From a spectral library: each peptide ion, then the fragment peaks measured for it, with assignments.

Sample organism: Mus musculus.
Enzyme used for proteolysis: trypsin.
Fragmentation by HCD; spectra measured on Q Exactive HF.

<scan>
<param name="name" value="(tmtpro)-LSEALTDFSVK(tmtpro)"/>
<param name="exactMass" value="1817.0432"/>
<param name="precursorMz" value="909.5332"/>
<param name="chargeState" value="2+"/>
<mzs>118.860 120.081 156.077 230.171 232.177 233.181 242.150 267.110 285.181 288.119 305.215 332.125 355.283 390.304 398.265 418.299 450.318 451.321 479.345 497.830 505.332 550.390 592.577 606.380 608.085 608.906 616.364 619.411 629.366 634.375 637.423 651.426 677.417 704.410 705.413 784.491 790.502 818.244 818.498 899.520 901.530 919.546 990.548 1000.566 1016.562 1029.774 1034.573 1113.651 1153.645 1181.641 1184.692 1230.202 1250.660 1268.674 1349.729 1367.738 1400.760 1421.113 1513.846 1642.901 1645.916 1656.910 1657.916 1660.930</mzs>
<intensities>4 4 4 47 3 12 4 4 22 7 43 3 7 43 6 77 4 100 3 3 35 25 3 15 3 3 5 4 3 68 44 4 7 5 95 58 6 4 64 14 11 24 3 46 12 3 86 17 14 30 11 3 24 29 19 5 16 6 4 4 5 12 22 24</intensities>
<ann>"" "imm F" "" "" "" "" "" "" "" "internal SEA" "whole tag" "" "" "a1+" "" "b1+" "" "y1+" "" "" "b2+" "y2+" "" "a3+" "" "" "b3-H2O+" "y3-H2O+" "" "b3+" "y3+" "" "a4+" "" "b4+" "y4+" "a5+" "" "b5+" "y5+" "b6-H2O+" "b6+" "" "y6+" "b7-H2O+" "" "b7+" "y7+" "a8+" "b8+" "y8+" "" "b9-H2O+" "b9+" "b10-H2O+" "b10+" "y10+" "" "" "" "" "" "" ""</ann>
</scan>
Confidence in the match: 0.99

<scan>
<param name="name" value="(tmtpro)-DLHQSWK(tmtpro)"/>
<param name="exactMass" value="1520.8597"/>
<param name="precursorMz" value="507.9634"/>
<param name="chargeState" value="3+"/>
<mzs>101.072 110.072 155.094 156.077 159.092 166.062 170.061 171.077 175.120 187.087 188.104 198.088 199.072 216.099 222.158 223.156 230.171 233.181 234.125 246.125 249.099 251.151 266.126 268.178 305.215 310.691 321.699 322.242 335.697 344.210 348.258 379.210 385.729 388.289 399.727 417.746 419.239 420.243 420.732 434.238 437.270 443.243 450.319 451.322 477.762 495.280 505.333 515.267 532.325 533.328 637.403 642.393 669.384 670.388 683.881 706.424 724.435 798.446 834.483 835.469 852.494 867.465</mzs>
<intensities>18 100 3 1 15 3 2 3 2 2 2 4 3 3 2 4 9 2 4 3 2 12 7 2 8 5 13 2 15 15 3 4 4 6 13 3 4 86 1 4 2 7 3 48 4 2 13 2 4 80 24 17 2 26 2 2 31 2 2 7 6 2</intensities>
<ann>"imm Q" "imm H" "" "" "imm W" "" "" "" "" "" "internal QS-CO" "internal QS-H2O" "" "internal QS" "" "internal LH-CO" "" "" "" "" "" "internal LH" "internal HQ" "" "whole tag" "y2-NH3++" "" "" "b3++" "" "" "internal LHQ" "" "" "b4++" "y4-H2O++" "" "b1+" "" "b5-H2O++" "" "b5++" "" "y1+" "" "y5++" "a2+" "" "" "b2+" "y2+" "a3+" "" "b3+" "" "y3-H2O+" "y3+" "b4+" "y4-H2O+" "y4-NH3+" "y4+" "b5-H2O+"</ann>
</scan>
Confidence in the match: 0.99

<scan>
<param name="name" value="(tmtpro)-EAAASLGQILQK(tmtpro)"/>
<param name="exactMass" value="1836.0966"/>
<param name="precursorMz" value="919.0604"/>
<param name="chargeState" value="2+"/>
<mzs>186.088 230.171 232.178 233.181 233.187 299.172 305.214 355.465 388.289 406.263 434.258 450.319 451.321 477.301 505.296 548.339 561.371 562.355 575.331 576.333 579.381 619.376 647.371 692.466 706.409 716.393 734.403 805.550 819.493 829.477 847.489 904.510 910.057 910.543 916.585 921.535 933.607 965.226 973.606 990.632 1004.574 1014.560 1032.569 1103.713 1117.660 1119.539 1119.746 1145.654 1190.745 1197.827 1258.737 1261.781 1275.764 1332.822 1403.857 1421.896 1604.934 1658.951 1675.970 1676.973 1679.979 1681.989 1727.294 1883.302</mzs>
<intensities>8 27 19 29 9 8 37 12 14 16 79 7 90 13 62 6 6 22 5 82 63 8 81 92 8 37 84 36 7 31 38 42 6 5 6 25 9 4 5 41 9 5 100 16 5 5 4 60 21 5 31 15 14 6 17 16 7 8 32 44 15 16 5 5</intensities>
<ann>"internal GQ" "" "" "" "" "internal LGQ" "whole tag" "" "" "a1+" "b1+" "" "y1+" "a2+" "b2+" "a3+" "y2-H2O+" "y2-NH3+" "" "b3+" "y2+" "a4+" "b4+" "y3+" "a5+" "b5-H2O+" "b5+" "y4+" "a6+" "b6-H2O+" "b6+" "b7+" "p-H2O++" "p-NH3++" "y5-NH3+" "" "y5+" "" "y6-NH3+" "y6+" "a8+" "b8-H2O+" "b8+" "y7+" "a9+" "" "" "b9+" "y8+" "" "b10+" "y9+" "" "y10+" "y11+" "" "" "" "" "" "" "" "" ""</ann>
</scan>
Confidence in the match: 0.99

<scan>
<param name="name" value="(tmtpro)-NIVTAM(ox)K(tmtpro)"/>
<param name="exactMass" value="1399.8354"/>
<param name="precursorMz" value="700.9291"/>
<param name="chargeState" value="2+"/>
<mzs>173.151 179.170 230.171 232.178 233.181 276.217 305.215 348.258 376.290 388.289 391.264 418.257 418.301 419.259 420.243 451.322 504.349 532.344 534.360 535.392 579.381 598.358 603.418 605.398 631.413 648.440 660.416 668.429 668.930 669.397 688.435 693.416 704.466 706.446 714.453 732.461 759.473 770.446 775.506 785.489 803.499 805.515 860.520 869.514 886.537 918.599 947.555 950.535 1032.643 1104.677 1107.686 1158.694 1164.710 1174.723 1175.717 1176.714 1179.725 1180.728 1181.731 1239.714 1240.709 1243.720 1244.729 1245.730</mzs>
<intensities>4 4 29 7 10 8 29 7 5 8 13 6 4 78 4 33 45 70 34 4 6 8 14 29 65 4 8 8 100 8 6 4 8 51 9 41 4 12 6 14 33 30 5 8 13 10 8 4 10 5 10 4 5 12 24 30 20 25 40 8 9 6 7 7</intensities>
<ann>"" "" "" "" "" "" "whole tag" "" "" "" "a1+" "" "" "b1+" "" "y1+" "a2+" "b2+" "y2-CH4SO+" "" "" "y2+" "a3+" "y3-CH4SO+" "b3+" "" "" "" "p-CH4SO++" "y3+" "" "" "a4+" "y4-CH4SO+" "b4-H2O+" "b4+" "" "y4+" "a5+" "b5-H2O+" "b5+" "y5-CH4SO+" "" "y5+" "b6-CH4SO+" "y6-CH4SO+" "" "b6+" "" "" "" "" "" "" "" "" "" "" "" "" "" "" "" ""</ann>
</scan>
Confidence in the match: 0.99

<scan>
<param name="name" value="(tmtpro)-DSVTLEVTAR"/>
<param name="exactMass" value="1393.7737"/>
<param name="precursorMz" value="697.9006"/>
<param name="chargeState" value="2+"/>
<mzs>105.727 107.217 110.072 125.359 125.646 145.889 175.120 176.556 177.602 184.494 221.422 226.915 246.175 268.085 302.820 305.215 355.482 355.493 355.510 420.244 446.274 452.288 606.349 666.484 707.393 718.608 827.461 912.196 941.411 949.518 949.659 950.522 975.552 1078.837 1233.666 1234.651 1237.667 1238.663 1239.668 1259.201 1267.939 1422.003</mzs>
<intensities>14 15 17 16 13 13 77 16 15 14 16 15 15 15 36 27 38 51 21 21 30 21 18 18 61 18 18 18 19 27 17 27 89 18 22 84 30 97 100 18 22 79</intensities>
<ann>"" "" "" "" "" "" "y1+" "" "" "" "" "" "" "" "" "whole tag" "" "" "" "b1+" "y4+" "" "b3+" "" "b4+" "" "" "" "" "b6+" "" "b6+ 13C" "y9+" "" "" "" "" "" "" "" "" ""</ann>
</scan>
Confidence in the match: 0.98

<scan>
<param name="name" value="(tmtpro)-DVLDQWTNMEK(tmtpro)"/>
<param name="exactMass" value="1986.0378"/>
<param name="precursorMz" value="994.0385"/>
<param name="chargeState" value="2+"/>
<mzs>120.082 193.098 230.171 233.181 246.157 248.162 302.833 305.216 354.733 354.744 398.168 418.300 420.243 451.322 519.312 550.390 580.365 622.468 632.397 633.392 697.461 711.408 716.431 734.439 740.430 747.425 768.498 769.499 808.423 825.450 839.449 867.565 868.567 875.484 881.509 926.500 939.044 947.047 947.547 1026.522 1033.565 1037.642 1061.564 1125.594 1126.594 1153.660 1154.660 1196.632 1197.631 1219.591 1223.611 1240.639 1278.674 1343.694 1344.700 1418.912 1419.004 1443.768 1638.922 1719.950 1731.939 1732.940 1735.950 1736.956</mzs>
<intensities>9 4 27 6 12 13 13 16 5 5 18 9 20 61 17 5 5 3 5 5 9 10 5 17 20 31 5 5 3 4 3 4 6 23 28 12 4 8 100 21 4 3 6 4 5 5 12 5 15 3 4 3 5 11 16 5 8 10 3 4 3 6 4 23</intensities>
<ann>"" "" "" "" "" "" "" "whole tag" "" "" "" "" "b1+" "y1+" "b2+" "" "y2+" "" "b3+" "" "" "y3+" "" "" "" "b4+" "" "" "y4-NH3+" "y4+" "" "" "" "b5+" "" "y5+" "" "" "" "" "a6+" "" "b6+" "" "" "" "" "" "" "" "y7-NH3+" "y7+" "" "" "" "" "" "" "" "" "" "" "" ""</ann>
</scan>
Confidence in the match: 0.90